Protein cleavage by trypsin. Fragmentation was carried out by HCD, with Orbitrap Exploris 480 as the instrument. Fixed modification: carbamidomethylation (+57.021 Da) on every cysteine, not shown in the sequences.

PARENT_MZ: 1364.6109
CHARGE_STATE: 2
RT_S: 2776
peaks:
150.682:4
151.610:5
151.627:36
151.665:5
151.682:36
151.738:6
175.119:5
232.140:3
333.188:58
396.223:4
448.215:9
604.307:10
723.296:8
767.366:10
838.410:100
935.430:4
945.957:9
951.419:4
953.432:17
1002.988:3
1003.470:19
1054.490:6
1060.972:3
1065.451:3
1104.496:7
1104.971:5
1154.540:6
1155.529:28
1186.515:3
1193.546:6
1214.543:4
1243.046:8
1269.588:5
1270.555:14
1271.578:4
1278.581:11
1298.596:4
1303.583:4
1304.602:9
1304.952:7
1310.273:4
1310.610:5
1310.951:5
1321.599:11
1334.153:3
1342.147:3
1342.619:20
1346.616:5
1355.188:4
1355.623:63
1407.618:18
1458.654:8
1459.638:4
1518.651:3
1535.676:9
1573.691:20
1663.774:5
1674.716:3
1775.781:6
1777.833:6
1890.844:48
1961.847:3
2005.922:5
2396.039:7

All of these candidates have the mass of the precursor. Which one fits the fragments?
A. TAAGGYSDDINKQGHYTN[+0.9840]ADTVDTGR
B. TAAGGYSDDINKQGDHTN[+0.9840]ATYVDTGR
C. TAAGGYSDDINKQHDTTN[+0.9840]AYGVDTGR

Select C (TAAGGYSDDINKQHDTTN[+0.9840]AYGVDTGR). In terms of matched b and y ions, the counts are 22 for A, 22 for B and 34 for C.

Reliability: 0.99
Fragment matches: 838.410: y8 | 1355.623: parent-18^2 | 333.188: y3 | 1155.529: y11 | 1573.691: b15 | 1003.470: y18^2 | 1407.618: y13 | 953.432: y9 | 1270.555: y12 | 1321.599: b13 | 1278.581: y24^2 | 767.366: y7 | 604.307: y6 | 1535.676: y14 | 448.215: y4 | 945.957: y17^2 | 723.296: b8 | 1243.046: y23^2 | 1458.654: b14 | 1104.496: y20^2 | 2396.039: b23 | 1054.490: y10 | 1193.546: b12 | 1777.833: y16 | 1775.781: b17 | 175.119: y1 | 2005.922: y18 | 1663.774: y15 | 1214.543: y22^2 | 935.430: y9-18 | 951.419: b10 | 1303.583: b13-18 | 1060.972: y19^2 | 232.140: y2 | 1065.451: b11 | 1518.651: y14-17 | 1674.716: b16 | 1961.847: b19